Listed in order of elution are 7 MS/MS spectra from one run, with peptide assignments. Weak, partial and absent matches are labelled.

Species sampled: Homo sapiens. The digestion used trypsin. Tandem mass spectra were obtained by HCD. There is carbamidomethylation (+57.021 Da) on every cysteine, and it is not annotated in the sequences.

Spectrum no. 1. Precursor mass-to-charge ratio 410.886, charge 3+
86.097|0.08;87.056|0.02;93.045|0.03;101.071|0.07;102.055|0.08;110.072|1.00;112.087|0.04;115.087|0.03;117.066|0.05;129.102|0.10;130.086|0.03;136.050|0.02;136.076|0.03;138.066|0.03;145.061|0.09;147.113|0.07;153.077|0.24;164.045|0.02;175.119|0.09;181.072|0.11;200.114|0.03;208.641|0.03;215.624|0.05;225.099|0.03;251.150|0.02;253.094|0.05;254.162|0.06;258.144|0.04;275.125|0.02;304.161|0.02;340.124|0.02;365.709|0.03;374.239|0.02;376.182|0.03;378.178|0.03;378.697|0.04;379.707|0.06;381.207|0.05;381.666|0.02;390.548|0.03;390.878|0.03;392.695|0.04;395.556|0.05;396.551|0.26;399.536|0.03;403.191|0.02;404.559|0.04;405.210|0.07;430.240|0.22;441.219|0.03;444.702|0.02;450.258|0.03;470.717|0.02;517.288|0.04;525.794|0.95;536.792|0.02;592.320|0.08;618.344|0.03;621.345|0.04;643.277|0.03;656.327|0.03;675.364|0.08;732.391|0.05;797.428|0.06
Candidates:
  [+43.0058]-HPRPAAQPSAR (confidence 70%)
Peak identities:
86.097|0.08 <unassigned>;87.056|0.02 <unassigned>;93.045|0.03 <unassigned>;101.071|0.07 <immonium Q>;102.055|0.08 <unassigned>;110.072|1.00 <immonium H>;112.087|0.04 <immonium R-NH3>;115.087|0.03 <unassigned>;117.066|0.05 <unassigned>;129.102|0.10 <unassigned>;130.086|0.03 <unassigned>;136.050|0.02 <unassigned>;136.076|0.03 <unassigned>;138.066|0.03 <unassigned>;145.061|0.09 <unassigned>;147.113|0.07 <unassigned>;153.077|0.24 <a(1)>;164.045|0.02 <unassigned>;175.119|0.09 <y(1)>;181.072|0.11 <b(1)>;200.114|0.03 <unassigned>;208.641|0.03 <unassigned>;215.624|0.05 <y(4)^2>;225.099|0.03 <unassigned>;251.150|0.02 <unassigned>;253.094|0.05 <unassigned>;254.162|0.06 <int PR>;258.144|0.04 <unassigned>;275.125|0.02 <unassigned>;304.161|0.02 <unassigned>;340.124|0.02 <unassigned>;365.709|0.03 <unassigned>;374.239|0.02 <unassigned>;376.182|0.03 <unassigned>;378.178|0.03 <unassigned>;378.697|0.04 <unassigned>;379.707|0.06 <unassigned>;381.207|0.05 <unassigned>;381.666|0.02 <unassigned>;390.548|0.03 <unassigned>;390.878|0.03 <unassigned>;392.695|0.04 <b(7)-NH3^2>;395.556|0.05 <unassigned>;396.551|0.26 <unassigned>;399.536|0.03 <unassigned>;403.191|0.02 <unassigned>;404.559|0.04 <unassigned>;405.210|0.07 <prec-NH3^3>;430.240|0.22 <y(4)>;441.219|0.03 <b(8)-NH3^2>;444.702|0.02 <unassigned>;450.258|0.03 <unassigned>;470.717|0.02 <unassigned>;517.288|0.04 <unassigned>;525.794|0.95 <y(10)^2>;536.792|0.02 <unassigned>;592.320|0.08 <unassigned>;618.344|0.03 <unassigned>;621.345|0.04 <int PRPAAQ>;643.277|0.03 <unassigned>;656.327|0.03 <b(6)-NH3>;675.364|0.08 <unassigned>;732.391|0.05 <unassigned>;797.428|0.06 <y(8)>

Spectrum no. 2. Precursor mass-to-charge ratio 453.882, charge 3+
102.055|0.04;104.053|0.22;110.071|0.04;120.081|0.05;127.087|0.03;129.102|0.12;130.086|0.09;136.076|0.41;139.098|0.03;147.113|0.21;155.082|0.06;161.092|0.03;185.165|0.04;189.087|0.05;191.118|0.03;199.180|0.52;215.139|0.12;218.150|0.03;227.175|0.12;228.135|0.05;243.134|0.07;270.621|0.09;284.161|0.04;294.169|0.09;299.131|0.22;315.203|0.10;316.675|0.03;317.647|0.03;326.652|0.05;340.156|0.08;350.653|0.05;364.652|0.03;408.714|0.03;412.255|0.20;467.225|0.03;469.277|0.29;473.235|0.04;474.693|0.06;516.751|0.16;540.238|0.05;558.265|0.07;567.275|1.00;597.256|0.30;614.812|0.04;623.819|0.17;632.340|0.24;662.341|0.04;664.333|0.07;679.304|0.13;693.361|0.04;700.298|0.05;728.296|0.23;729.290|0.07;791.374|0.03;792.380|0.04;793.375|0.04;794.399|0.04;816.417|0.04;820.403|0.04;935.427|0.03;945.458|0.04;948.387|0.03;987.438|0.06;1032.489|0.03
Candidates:
  RHMDGMYGPPAK (confidence 90%)
Calculated monoisotopic mass: 1358.6224 Da | Order taken from the database: R1-H2
Peak identities:
102.055|0.04 <unassigned>;104.053|0.22 <immonium M>;110.071|0.04 <immonium H>;120.081|0.05 <unassigned>;127.087|0.03 <int GP-CO>;129.102|0.12 <y(1)-H2O>;130.086|0.09 <y(1)-NH3>;136.076|0.41 <immonium Y>;139.098|0.03 <unassigned>;147.113|0.21 <y(1)>;155.082|0.06 <int GP>;161.092|0.03 <unassigned>;185.165|0.04 <unassigned>;189.087|0.05 <unassigned>;191.118|0.03 <unassigned>;199.180|0.52 <unassigned>;215.139|0.12 <unassigned>;218.150|0.03 <y(2)>;227.175|0.12 <unassigned>;228.135|0.05 <unassigned>;243.134|0.07 <unassigned>;270.621|0.09 <b(4)^2>;284.161|0.04 <unassigned>;294.169|0.09 <b(2)>;299.131|0.22 <b(5)^2>;315.203|0.10 <y(3)>;316.675|0.03 <y(6)^2>;317.647|0.03 <unassigned>;326.652|0.05 <unassigned>;340.156|0.08 <unassigned>;350.653|0.05 <unassigned>;364.652|0.03 <b(6)^2>;408.714|0.03 <unassigned>;412.255|0.20 <y(4)>;467.225|0.03 <unassigned>;469.277|0.29 <y(5)>;473.235|0.04 <unassigned>;474.693|0.06 <b(8)^2>;516.751|0.16 <unassigned>;540.238|0.05 <b(4)>;558.265|0.07 <unassigned>;567.275|1.00 <unassigned>;597.256|0.30 <b(5)>;614.812|0.04 <unassigned>;623.819|0.17 <unassigned>;632.340|0.24 <y(6)>;662.341|0.04 <unassigned>;664.333|0.07 <unassigned>;679.304|0.13 <unassigned>;693.361|0.04 <unassigned>;700.298|0.05 <a(6)>;728.296|0.23 <b(6)>;729.290|0.07 <unassigned>;791.374|0.03 <unassigned>;792.380|0.04 <unassigned>;793.375|0.04 <unassigned>;794.399|0.04 <unassigned>;816.417|0.04 <unassigned>;820.403|0.04 <y(8)>;935.427|0.03 <y(9)>;945.458|0.04 <unassigned>;948.387|0.03 <b(8)>;987.438|0.06 <unassigned>;1032.489|0.03 <unassigned>

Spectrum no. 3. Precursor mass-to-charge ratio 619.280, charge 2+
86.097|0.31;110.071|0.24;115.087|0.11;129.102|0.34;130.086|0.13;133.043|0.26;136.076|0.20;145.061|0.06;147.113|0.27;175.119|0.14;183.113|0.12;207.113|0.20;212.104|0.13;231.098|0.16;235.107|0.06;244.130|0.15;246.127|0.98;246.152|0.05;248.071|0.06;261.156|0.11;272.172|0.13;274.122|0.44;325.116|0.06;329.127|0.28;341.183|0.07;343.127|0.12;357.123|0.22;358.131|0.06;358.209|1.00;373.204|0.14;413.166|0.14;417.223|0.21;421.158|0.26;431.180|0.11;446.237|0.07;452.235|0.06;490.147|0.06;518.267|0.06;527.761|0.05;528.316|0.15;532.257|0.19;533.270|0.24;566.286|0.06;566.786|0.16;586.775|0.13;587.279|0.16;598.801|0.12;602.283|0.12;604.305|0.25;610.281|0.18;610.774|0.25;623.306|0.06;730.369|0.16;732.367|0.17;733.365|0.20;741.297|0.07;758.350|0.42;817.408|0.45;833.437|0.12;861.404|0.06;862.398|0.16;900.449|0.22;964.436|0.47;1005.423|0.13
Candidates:
  CLM[+15.9949]SSDGLPNK (confidence 99%)
Calculated monoisotopic mass: 1236.5479 Da | Order taken from the database: C1-L2, S5-D6, G7-L8
Peak identities:
86.097|0.31 <immonium L/I>;110.071|0.24 <unassigned>;115.087|0.11 <unassigned>;129.102|0.34 <y(1)-H2O>;130.086|0.13 <y(1)-NH3>;133.043|0.26 <a(1)>;136.076|0.20 <unassigned>;145.061|0.06 <unassigned>;147.113|0.27 <y(1)>;175.119|0.14 <unassigned>;183.113|0.12 <unassigned>;207.113|0.20 <unassigned>;212.104|0.13 <int PN>;231.098|0.16 <unassigned>;235.107|0.06 <unassigned>;244.130|0.15 <y(2)-NH3>;246.127|0.98 <a(2)>;246.152|0.05 <unassigned>;248.071|0.06 <unassigned>;261.156|0.11 <y(2)>;272.172|0.13 <unassigned>;274.122|0.44 <b(2)>;325.116|0.06 <unassigned>;329.127|0.28 <unassigned>;341.183|0.07 <y(3)-NH3>;343.127|0.12 <unassigned>;357.123|0.22 <unassigned>;358.131|0.06 <unassigned>;358.209|1.00 <y(3)>;373.204|0.14 <unassigned>;413.166|0.14 <unassigned>;417.223|0.21 <unassigned>;421.158|0.26 <b(3)>;431.180|0.11 <unassigned>;446.237|0.07 <unassigned>;452.235|0.06 <unassigned>;490.147|0.06 <unassigned>;518.267|0.06 <unassigned>;527.761|0.05 <unassigned>;528.316|0.15 <y(5)>;532.257|0.19 <unassigned>;533.270|0.24 <unassigned>;566.286|0.06 <unassigned>;566.786|0.16 <unassigned>;586.775|0.13 <unassigned>;587.279|0.16 <prec-CH4SO^2>;598.801|0.12 <unassigned>;602.283|0.12 <unassigned>;604.305|0.25 <unassigned>;610.281|0.18 <prec-H2O^2>;610.774|0.25 <prec-NH3^2>;623.306|0.06 <unassigned>;730.369|0.16 <y(7)>;732.367|0.17 <unassigned>;733.365|0.20 <unassigned>;741.297|0.07 <unassigned>;758.350|0.42 <unassigned>;817.408|0.45 <y(8)>;833.437|0.12 <unassigned>;861.404|0.06 <unassigned>;862.398|0.16 <unassigned>;900.449|0.22 <unassigned>;964.436|0.47 <y(9)>;1005.423|0.13 <unassigned>

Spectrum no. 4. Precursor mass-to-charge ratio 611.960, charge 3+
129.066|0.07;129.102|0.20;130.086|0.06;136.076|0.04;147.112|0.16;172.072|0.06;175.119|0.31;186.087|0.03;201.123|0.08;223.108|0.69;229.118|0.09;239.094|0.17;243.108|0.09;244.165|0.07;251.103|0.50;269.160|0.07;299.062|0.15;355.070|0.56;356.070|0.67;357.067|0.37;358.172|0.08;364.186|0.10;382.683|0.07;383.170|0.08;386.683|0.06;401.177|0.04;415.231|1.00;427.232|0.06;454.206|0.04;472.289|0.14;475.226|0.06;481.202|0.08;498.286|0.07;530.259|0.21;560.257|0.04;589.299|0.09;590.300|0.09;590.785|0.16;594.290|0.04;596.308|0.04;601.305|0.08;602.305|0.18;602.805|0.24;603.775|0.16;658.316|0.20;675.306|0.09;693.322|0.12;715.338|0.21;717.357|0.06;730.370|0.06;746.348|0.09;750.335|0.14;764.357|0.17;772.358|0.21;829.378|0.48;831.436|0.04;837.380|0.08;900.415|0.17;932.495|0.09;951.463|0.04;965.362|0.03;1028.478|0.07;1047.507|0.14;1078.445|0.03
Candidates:
  [+42.0106]-KSYLSGGAGAAGGGGADPGNK (confidence 75%)
  K[+42.0106]SYLSGGAGAAGGGGADPGNK (confidence 25%)
The doubt is over which residue is modified.
Peak identities (top candidate):
129.066|0.07 <unassigned>;129.102|0.20 <y(1)-H2O>;130.086|0.06 <y(1)-NH3>;136.076|0.04 <immonium Y>;147.112|0.16 <y(1)>;172.072|0.06 <int GGG>;175.119|0.31 <unassigned>;186.087|0.03 <int GGA>;201.123|0.08 <unassigned>;223.108|0.69 <unassigned>;229.118|0.09 <unassigned>;239.094|0.17 <unassigned>;243.108|0.09 <int GGAG>;244.165|0.07 <unassigned>;251.103|0.50 <unassigned>;269.160|0.07 <unassigned>;299.062|0.15 <unassigned>;355.070|0.56 <unassigned>;356.070|0.67 <unassigned>;357.067|0.37 <unassigned>;358.172|0.08 <y(8)^2>;364.186|0.10 <int SYL>;382.683|0.07 <unassigned>;383.170|0.08 <unassigned>;386.683|0.06 <y(9)^2>;401.177|0.04 <unassigned>;415.231|1.00 <y(4)>;427.232|0.06 <unassigned>;454.206|0.04 <unassigned>;472.289|0.14 <unassigned>;475.226|0.06 <unassigned>;481.202|0.08 <unassigned>;498.286|0.07 <unassigned>;530.259|0.21 <y(5)>;560.257|0.04 <unassigned>;589.299|0.09 <unassigned>;590.300|0.09 <unassigned>;590.785|0.16 <unassigned>;594.290|0.04 <unassigned>;596.308|0.04 <unassigned>;601.305|0.08 <unassigned>;602.305|0.18 <unassigned>;602.805|0.24 <unassigned>;603.775|0.16 <unassigned>;658.316|0.20 <y(7)>;675.306|0.09 <unassigned>;693.322|0.12 <unassigned>;715.338|0.21 <y(8)>;717.357|0.06 <b(7)-H2O>;730.370|0.06 <unassigned>;746.348|0.09 <unassigned>;750.335|0.14 <b(18)-NH3^2>;764.357|0.17 <unassigned>;772.358|0.21 <y(9)>;829.378|0.48 <y(10)>;831.436|0.04 <unassigned>;837.380|0.08 <unassigned>;900.415|0.17 <y(11)>;932.495|0.09 <unassigned>;951.463|0.04 <unassigned>;965.362|0.03 <unassigned>;1028.478|0.07 <y(13)>;1047.507|0.14 <unassigned>;1078.445|0.03 <unassigned>

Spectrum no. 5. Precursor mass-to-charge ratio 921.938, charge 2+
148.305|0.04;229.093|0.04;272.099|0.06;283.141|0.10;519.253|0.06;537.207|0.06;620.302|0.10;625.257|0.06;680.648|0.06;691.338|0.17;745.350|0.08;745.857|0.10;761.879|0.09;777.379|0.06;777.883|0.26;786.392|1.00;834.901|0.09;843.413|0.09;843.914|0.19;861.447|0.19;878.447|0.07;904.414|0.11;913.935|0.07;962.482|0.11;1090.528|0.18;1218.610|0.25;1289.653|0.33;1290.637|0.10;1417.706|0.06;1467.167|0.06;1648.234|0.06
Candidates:
  [+43.0058]-NNPGQAQQTGLATNTER (confidence 99%)
Calculated monoisotopic mass: 1841.8616 Da | Order taken from the database: P3-G4, G10-L11, N14-R17
Peak identities:
148.305|0.04 <unassigned>;229.093|0.04 <unassigned>;272.099|0.06 <b(2)>;283.141|0.10 <int PGQ>;519.253|0.06 <y(4)>;537.207|0.06 <b(5)-NH3>;620.302|0.10 <y(5)>;625.257|0.06 <unassigned>;680.648|0.06 <unassigned>;691.338|0.17 <y(6)>;745.350|0.08 <unassigned>;745.857|0.10 <unassigned>;761.879|0.09 <unassigned>;777.379|0.06 <unassigned>;777.883|0.26 <y(15)-NH3^2>;786.392|1.00 <y(15)^2>;834.901|0.09 <y(16)-NH3^2>;843.413|0.09 <y(16)^2>;843.914|0.19 <unassigned>;861.447|0.19 <y(8)>;878.447|0.07 <unassigned>;904.414|0.11 <unassigned>;913.935|0.07 <unassigned>;962.482|0.11 <y(9)>;1090.528|0.18 <unassigned>;1218.610|0.25 <y(11)>;1289.653|0.33 <y(12)>;1290.637|0.10 <unassigned>;1417.706|0.06 <y(13)>;1467.167|0.06 <unassigned>;1648.234|0.06 <unassigned>

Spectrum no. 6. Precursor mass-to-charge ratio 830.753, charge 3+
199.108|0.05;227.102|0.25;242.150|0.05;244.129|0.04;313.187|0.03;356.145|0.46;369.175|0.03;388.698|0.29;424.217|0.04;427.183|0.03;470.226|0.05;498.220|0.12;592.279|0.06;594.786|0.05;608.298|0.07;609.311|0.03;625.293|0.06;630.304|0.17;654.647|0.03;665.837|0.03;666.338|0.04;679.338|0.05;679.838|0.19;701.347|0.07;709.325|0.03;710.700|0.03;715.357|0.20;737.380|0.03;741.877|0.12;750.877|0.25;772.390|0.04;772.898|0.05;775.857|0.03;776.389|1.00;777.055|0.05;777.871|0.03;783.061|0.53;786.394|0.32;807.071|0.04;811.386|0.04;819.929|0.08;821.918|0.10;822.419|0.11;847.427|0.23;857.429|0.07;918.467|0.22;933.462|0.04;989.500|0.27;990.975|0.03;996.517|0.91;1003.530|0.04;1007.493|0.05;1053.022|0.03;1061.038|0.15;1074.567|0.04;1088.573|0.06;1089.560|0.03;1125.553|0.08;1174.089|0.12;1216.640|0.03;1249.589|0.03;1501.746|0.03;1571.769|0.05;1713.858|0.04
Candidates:
  AAPEEPQQRPPEAVAAAPAGTTSSR with an M+1 precursor (confidence 90%)
Calculated monoisotopic mass: 2488.2306 Da | Order taken from the database: P6-Q8, P10-A13, G20-R25
Peak identities:
199.108|0.05 <int PE-CO>;227.102|0.25 <int PE>;242.150|0.05 <int AVA>;244.129|0.04 <unassigned>;313.187|0.03 <int AVAA>;356.145|0.46 <int PEE>;369.175|0.03 <b(4)>;388.698|0.29 <y(8)^2>;424.217|0.04 <y(9)^2>;427.183|0.03 <int APEE>;470.226|0.05 <a(5)>;498.220|0.12 <b(5)>;592.279|0.06 <unassigned>;594.786|0.05 <unassigned>;608.298|0.07 <y(6)>;609.311|0.03 <unassigned>;625.293|0.06 <unassigned>;630.304|0.17 <unassigned>;654.647|0.03 <unassigned>;665.837|0.03 <unassigned>;666.338|0.04 <unassigned>;679.338|0.05 <y(7)>;679.838|0.19 <unassigned>;701.347|0.07 <b(13)^2>;709.325|0.03 <unassigned>;710.700|0.03 <unassigned>;715.357|0.20 <unassigned>;737.380|0.03 <unassigned>;741.877|0.12 <y(16)^2>;750.877|0.25 <b(14)^2>;772.390|0.04 <unassigned>;772.898|0.05 <unassigned>;775.857|0.03 <unassigned>;776.389|1.00 <y(8)>;777.055|0.05 <unassigned>;777.871|0.03 <b(15)-NH3^2>;783.061|0.53 <y(23)^3>;786.394|0.32 <b(15)^2>;807.071|0.04 <unassigned>;811.386|0.04 <unassigned>;819.929|0.08 <y(17)^2>;821.918|0.10 <b(16)^2>;822.419|0.11 <b(16)^2+i>;847.427|0.23 <y(9)>;857.429|0.07 <b(17)^2>;918.467|0.22 <y(10)>;933.462|0.04 <unassigned>;989.500|0.27 <y(11)>;990.975|0.03 <unassigned>;996.517|0.91 <y(20)^2>;1003.530|0.04 <unassigned>;1007.493|0.05 <b(9)>;1053.022|0.03 <unassigned>;1061.038|0.15 <y(21)^2>;1074.567|0.04 <unassigned>;1088.573|0.06 <y(12)>;1089.560|0.03 <unassigned>;1125.553|0.08 <y(22)^2>;1174.089|0.12 <y(23)^2>;1216.640|0.03 <unassigned>;1249.589|0.03 <unassigned>;1501.746|0.03 <unassigned>;1571.769|0.05 <b(15)>;1713.858|0.04 <b(17)>

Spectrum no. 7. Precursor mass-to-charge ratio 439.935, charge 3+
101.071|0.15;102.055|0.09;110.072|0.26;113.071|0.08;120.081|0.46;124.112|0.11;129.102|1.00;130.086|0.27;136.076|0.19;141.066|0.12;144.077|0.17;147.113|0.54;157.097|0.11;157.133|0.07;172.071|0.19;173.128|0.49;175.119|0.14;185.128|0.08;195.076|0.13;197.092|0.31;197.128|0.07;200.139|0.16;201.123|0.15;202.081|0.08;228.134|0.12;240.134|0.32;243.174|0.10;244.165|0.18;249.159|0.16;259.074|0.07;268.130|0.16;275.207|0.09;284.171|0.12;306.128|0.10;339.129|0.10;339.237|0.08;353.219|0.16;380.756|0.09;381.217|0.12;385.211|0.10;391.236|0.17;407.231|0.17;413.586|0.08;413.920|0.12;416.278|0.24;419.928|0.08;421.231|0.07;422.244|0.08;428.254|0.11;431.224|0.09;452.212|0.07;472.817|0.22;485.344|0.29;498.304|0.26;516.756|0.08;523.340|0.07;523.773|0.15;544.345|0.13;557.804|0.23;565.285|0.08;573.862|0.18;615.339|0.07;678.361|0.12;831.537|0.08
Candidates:
  [+43.0058]-QTTLAFKPIKK (confidence 99%)
Calculated monoisotopic mass: 1316.7816 Da | Order taken from the database: F6-K7, P8-I9
Peak identities:
101.071|0.15 <immonium Q>;102.055|0.09 <unassigned>;110.072|0.26 <unassigned>;113.071|0.08 <unassigned>;120.081|0.46 <immonium F>;124.112|0.11 <unassigned>;129.102|1.00 <y(1)-H2O>;130.086|0.27 <y(1)-NH3>;136.076|0.19 <unassigned>;141.066|0.12 <unassigned>;144.077|0.17 <a(1)>;147.113|0.54 <y(1)>;157.097|0.11 <unassigned>;157.133|0.07 <unassigned>;172.071|0.19 <b(1)>;173.128|0.49 <unassigned>;175.119|0.14 <unassigned>;185.128|0.08 <unassigned>;195.076|0.13 <unassigned>;197.092|0.31 <unassigned>;197.128|0.07 <unassigned>;200.139|0.16 <unassigned>;201.123|0.15 <unassigned>;202.081|0.08 <unassigned>;228.134|0.12 <unassigned>;240.134|0.32 <unassigned>;243.174|0.10 <y(4)^2>;244.165|0.18 <unassigned>;249.159|0.16 <unassigned>;259.074|0.07 <unassigned>;268.130|0.16 <unassigned>;275.207|0.09 <y(2)>;284.171|0.12 <unassigned>;306.128|0.10 <unassigned>;339.129|0.10 <unassigned>;339.237|0.08 <int KPI>;353.219|0.16 <unassigned>;380.756|0.09 <y(6)^2>;381.217|0.12 <unassigned>;385.211|0.10 <unassigned>;391.236|0.17 <unassigned>;407.231|0.17 <unassigned>;413.586|0.08 <unassigned>;413.920|0.12 <unassigned>;416.278|0.24 <y(7)^2>;419.928|0.08 <unassigned>;421.231|0.07 <unassigned>;422.244|0.08 <unassigned>;428.254|0.11 <unassigned>;431.224|0.09 <unassigned>;452.212|0.07 <unassigned>;472.817|0.22 <y(8)^2>;485.344|0.29 <y(4)>;498.304|0.26 <unassigned>;516.756|0.08 <unassigned>;523.340|0.07 <y(9)^2>;523.773|0.15 <unassigned>;544.345|0.13 <unassigned>;557.804|0.23 <unassigned>;565.285|0.08 <unassigned>;573.862|0.18 <y(10)^2>;615.339|0.07 <unassigned>;678.361|0.12 <unassigned>;831.537|0.08 <y(7)>